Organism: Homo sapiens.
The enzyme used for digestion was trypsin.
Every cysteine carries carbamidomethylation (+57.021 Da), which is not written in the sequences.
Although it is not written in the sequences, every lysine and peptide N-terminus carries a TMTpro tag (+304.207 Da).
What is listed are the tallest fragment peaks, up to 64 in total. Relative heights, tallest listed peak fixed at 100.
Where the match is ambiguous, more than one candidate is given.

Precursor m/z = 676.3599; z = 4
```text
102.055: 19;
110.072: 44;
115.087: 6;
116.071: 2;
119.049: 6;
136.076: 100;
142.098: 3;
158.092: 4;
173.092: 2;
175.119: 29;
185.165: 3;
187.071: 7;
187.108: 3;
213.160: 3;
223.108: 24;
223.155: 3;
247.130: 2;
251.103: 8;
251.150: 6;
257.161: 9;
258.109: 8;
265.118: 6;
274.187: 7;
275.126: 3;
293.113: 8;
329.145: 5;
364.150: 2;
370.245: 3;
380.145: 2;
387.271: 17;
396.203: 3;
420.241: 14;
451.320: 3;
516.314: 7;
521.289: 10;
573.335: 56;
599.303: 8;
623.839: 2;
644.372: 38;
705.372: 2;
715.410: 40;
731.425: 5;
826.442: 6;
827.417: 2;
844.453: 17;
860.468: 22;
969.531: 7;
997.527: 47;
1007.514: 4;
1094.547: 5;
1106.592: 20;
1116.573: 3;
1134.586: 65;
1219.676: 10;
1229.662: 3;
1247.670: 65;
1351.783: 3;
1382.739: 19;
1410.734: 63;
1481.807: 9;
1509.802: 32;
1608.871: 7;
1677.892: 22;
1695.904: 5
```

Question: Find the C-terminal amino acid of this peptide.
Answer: Arginine (R)

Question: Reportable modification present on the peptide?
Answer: No modification to report.

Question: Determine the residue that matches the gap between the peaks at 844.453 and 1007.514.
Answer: They sit 163.061 apart, and that matches tyrosine (Y) (residue mass 163.063).

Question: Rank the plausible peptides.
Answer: DTPLEHHLYVVSYEAAGEIVR
P(correct): 99%

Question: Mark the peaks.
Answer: 175.12 [y1] | 274.19 [y2] | 387.27 [y3] | 516.31 [y4] | 573.34 [y5] | 644.37 [y6] | 715.41 [y7] | 844.45 [y8] | 1007.51 [y9] | 1094.55 [y10] | 420.24 [b1] | 521.29 [b2] | 731.43 [b4] | 860.47 [b5] | 997.53 [b6] | 1134.59 [b7] | 1247.67 [b8] | 1410.73 [b9] | 1509.80 [b10] | 1608.87 [b11] | 1695.90 [b12] | 158.09 [y1-NH3] | 257.16 [y2-NH3] | 370.25 [y3-NH3] | 826.44 [y8-H2O] | 1116.57 [b7-H2O] | 1229.66 [b8-H2O] | 1677.89 [b12-H2O] | 969.53 [a6] | 1106.59 [a7] | 1219.68 [a8] | 1382.74 [a9] | 1481.81 [a10] | 185.17 [internal IV-CO] | 187.07 [internal GE] | 187.11 [internal VS] | 213.16 [internal IV] | 223.11 [internal SY-CO] | 223.16 [internal HL-CO] | 247.13 [internal HH-CO] | 251.10 [internal SY] | 251.15 [internal HL] | 258.11 [internal AGE] | 265.12 [internal YE-CO] | 275.13 [internal HH] | 293.11 [internal YE] | 329.15 [internal EAAG] | 364.15 [internal YEA] | 380.15 [internal SYE] | 102.06 [Imm-E] | 110.07 [Imm-H] | 136.08 [Imm-Y]

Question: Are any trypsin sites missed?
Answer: None.

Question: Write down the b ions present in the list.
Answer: b1, b2, b4, b5, b6, b7, b8, b9, b10, b11 and b12.

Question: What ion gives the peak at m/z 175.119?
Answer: m/z 175.119 corresponds to y1, i.e. the last residue (R), charge 1+.